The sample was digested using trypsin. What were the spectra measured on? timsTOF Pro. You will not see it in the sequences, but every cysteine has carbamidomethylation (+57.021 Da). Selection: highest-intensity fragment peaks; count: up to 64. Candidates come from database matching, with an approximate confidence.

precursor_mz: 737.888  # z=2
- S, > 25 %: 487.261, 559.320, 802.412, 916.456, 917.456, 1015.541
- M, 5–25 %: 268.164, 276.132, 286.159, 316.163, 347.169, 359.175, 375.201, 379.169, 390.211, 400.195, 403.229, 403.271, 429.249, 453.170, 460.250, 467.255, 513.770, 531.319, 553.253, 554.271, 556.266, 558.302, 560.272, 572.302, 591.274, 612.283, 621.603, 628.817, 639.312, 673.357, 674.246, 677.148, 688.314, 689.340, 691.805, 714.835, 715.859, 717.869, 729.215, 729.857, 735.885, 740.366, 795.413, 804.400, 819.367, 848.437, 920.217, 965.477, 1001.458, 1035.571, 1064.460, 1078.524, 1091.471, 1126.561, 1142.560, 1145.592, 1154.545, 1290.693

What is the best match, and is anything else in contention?
  IAFQVNPFAPGWK, secure, 99%

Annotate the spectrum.
316.16 y(2)-NH3
347.17 int. AFQ
375.20 int. FQV
390.21 y(3)
460.25 b(4)
487.26 y(4)
558.30 y(5)
559.32 b(5)
572.30 y(10)^2+
673.36 b(6)
802.41 y(7)
916.46 y(8)
917.46 y(8) isotope
1015.54 y(9)
1126.56 y(10)-NH3

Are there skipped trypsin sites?
Missed cleavages: none.

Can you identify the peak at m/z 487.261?
m/z 487.261: y(4), the last 4 residues (PGWK), charge 1+.

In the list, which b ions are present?
b4, b5 and b6.

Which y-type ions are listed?
y3, y4, y5, y7, y8, y9 and y10.